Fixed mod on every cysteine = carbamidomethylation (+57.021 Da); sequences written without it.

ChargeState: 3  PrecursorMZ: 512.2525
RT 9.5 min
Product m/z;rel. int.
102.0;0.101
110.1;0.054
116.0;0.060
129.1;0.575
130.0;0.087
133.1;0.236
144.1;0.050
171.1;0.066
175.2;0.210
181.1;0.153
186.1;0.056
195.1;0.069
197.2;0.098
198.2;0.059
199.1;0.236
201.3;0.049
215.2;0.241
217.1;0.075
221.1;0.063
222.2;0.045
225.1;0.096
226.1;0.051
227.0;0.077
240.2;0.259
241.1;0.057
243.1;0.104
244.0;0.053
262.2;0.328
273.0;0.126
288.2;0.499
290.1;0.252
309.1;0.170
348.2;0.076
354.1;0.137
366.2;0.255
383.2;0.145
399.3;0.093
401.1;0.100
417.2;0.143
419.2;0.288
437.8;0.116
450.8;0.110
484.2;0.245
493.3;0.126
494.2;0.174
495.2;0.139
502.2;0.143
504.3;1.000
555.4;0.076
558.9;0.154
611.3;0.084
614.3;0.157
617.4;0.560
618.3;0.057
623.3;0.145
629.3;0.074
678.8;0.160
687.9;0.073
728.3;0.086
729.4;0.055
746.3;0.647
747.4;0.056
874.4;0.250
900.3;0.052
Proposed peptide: CEELEKEISELR 0.99
Formula: C63H107N17O25S
Error: +0.8 ppm
Share of listed intensity explained: 54%
Measured neutral mass: 1533.736 Da
Order not shown by the fragments: none
Annotation:
* 504.3 = y4
* 746.3 = y6
* 617.4 = y5
* 288.2 = y2
* 262.2 = a2
* 419.2 = b3
* 290.1 = b2
* 874.4 = y7
* 133.1 = a1
* 175.2 = y1
* 614.3 = y10-H2O²⁺
* 558.9 = y9²⁺
* 623.3 = y10²⁺
* 417.2 = y3
* 502.2 = y8²⁺
* 493.3 = y8-H2O²⁺
* 437.8 = y7²⁺
* 450.8 = b7-H2O²⁺
* 401.1 = b3-H2O
* 399.3 = y3-H2O
* 687.9 = y11²⁺
* 618.3 = y5 isotope
* 747.4 = y6 isotope

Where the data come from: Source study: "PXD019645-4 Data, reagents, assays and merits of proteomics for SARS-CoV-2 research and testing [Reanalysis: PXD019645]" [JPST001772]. Proteins were cut into peptides with trypsin. Instrument = Orbitrap Fusion Lumos. Fragment m/z values are accurate only to about 0.5.